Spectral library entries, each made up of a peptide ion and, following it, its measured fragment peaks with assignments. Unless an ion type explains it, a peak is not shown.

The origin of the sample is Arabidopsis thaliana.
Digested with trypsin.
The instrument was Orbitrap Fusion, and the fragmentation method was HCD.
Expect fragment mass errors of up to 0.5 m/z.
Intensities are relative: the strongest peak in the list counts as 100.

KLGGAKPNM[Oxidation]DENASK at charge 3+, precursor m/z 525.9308
234.07 45.4 (y2),
299.09 33.2 (b3),
305.05 34.1 (y3),
401.20 23.5 (y4-H2O),
463.16 15.4 (y8++),
505.68 31.7 (b10-H2O++),
514.96 28.0 (b10++),
520.28 50.0 (precursor-H2O+++),
575.42 42.8 (y10++),
639.44 18.6 (y12++),
667.80 87.3 (y13++),
671.99 19.7 (b13++),
706.28 42.0 (b14-H2O++),
724.43 100.0 (y14++),
1021.56 45.3 (y9),
1022.49 33.9 (y9 isotope)
Estimated probability: 99%

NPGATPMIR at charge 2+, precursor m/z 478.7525
212.09 17.2 (b2),
251.06 4.5 (b3-H2O),
252.17 8.4 (b3-NH3),
258.63 18.2 (y4++),
269.15 7.2 (b3),
288.19 3.6 (y2),
323.17 4.7 (b4-NH3),
340.23 6.1 (b4),
419.37 4.1 (y3),
421.86 31.6 (y8++),
424.19 5.5 (b5-NH3),
499.26 7.2 (y4-NH3),
500.12 2.4 (y4-NH3 isotope),
516.32 100.0 (y4),
517.33 36.6 (y4 isotope),
600.29 2.5 (y5-NH3),
617.40 32.5 (y5),
618.34 13.4 (y5 isotope),
688.38 33.4 (y6),
689.42 18.3 (y6 isotope),
727.39 6.2 (y7-H2O),
745.38 72.1 (y7),
746.35 29.0 (y7 isotope),
842.40 7.8 (y8)
Estimated probability: 99%

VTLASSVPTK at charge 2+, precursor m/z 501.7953
201.08 65.7 (b2),
314.27 18.8 (b3),
357.27 4.2 (a4),
385.15 3.6 (b4),
444.31 9.8 (y4),
472.27 6.9 (b5),
601.33 9.2 (y6-NH3),
618.35 76.6 (y6),
619.44 34.4 (y6 isotope),
671.42 6.0 (y7-H2O),
689.42 100.0 (y7),
690.54 51.8 (y7 isotope),
784.45 4.9 (y8-H2O),
802.46 90.8 (y8),
803.44 43.3 (y8 isotope)
Estimated probability: 98%

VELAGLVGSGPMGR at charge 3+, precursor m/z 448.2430
201.07 30.5 (a2),
215.11 9.2 (y2-NH3),
229.08 29.3 (b2),
230.67 33.0 (y4++),
232.01 13.9 (y2),
322.20 7.0 (y7-H2O++),
363.14 18.3 (y3),
413.28 6.2 (b4),
452.31 8.5 (b5-H2O),
460.30 41.9 (y4),
461.37 7.0 (y4 isotope),
470.35 17.2 (b5),
517.26 36.7 (y5),
518.30 9.7 (y5 isotope),
583.37 19.4 (b6),
584.35 7.0 (b6 isotope),
604.25 26.3 (y6),
605.09 10.3 (y6 isotope),
661.33 100.0 (y7),
662.53 48.6 (y7 isotope),
664.45 6.0 (b7-H2O),
682.38 10.5 (b7),
760.47 17.9 (y8)
Estimated probability: 99%

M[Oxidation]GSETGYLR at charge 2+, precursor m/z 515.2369
204.99 57.2 (b2),
288.11 15.2 (y2),
292.24 22.0 (b3),
369.63 8.0 (y6++),
506.52 12.6 (precursor-H2O++),
508.33 92.5 (y4),
509.14 28.0 (y4 isotope),
591.36 14.4 (y5-H2O),
609.29 94.3 (y5),
610.20 12.7 (y5 isotope),
738.39 56.3 (y6),
807.42 27.7 (y7-H2O),
808.51 13.3 (y7-H2O isotope),
825.35 55.2 (y7),
826.43 29.6 (y7 isotope),
864.41 15.5 (y8-H2O),
882.50 100.0 (y8),
883.53 41.6 (y8 isotope)
Estimated probability: 99%

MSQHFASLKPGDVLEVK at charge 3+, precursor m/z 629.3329
219.04 8.1 (b2),
246.14 27.5 (y2),
329.19 13.3 (y9+++ or b3-H2O),
484.12 11.8 (b4),
492.81 7.0 (y9++),
587.35 9.6 (y5),
593.03 8.9 (y11++ or b11++),
623.62 11.4 (precursor-H2O+++),
684.41 8.7 (y6-H2O),
701.75 8.5 (y13++),
702.33 28.0 (b6 or y6),
759.41 16.7 (y7),
770.32 9.0 (y14++),
771.34 36.7 (b7-H2O),
789.32 23.1 (b7),
790.32 9.3 (b7 isotope),
856.49 100.0 (y8),
857.36 41.1 (y8 isotope),
877.93 6.7 (y16++),
1184.84 6.8 (y11)
Estimated probability: 99%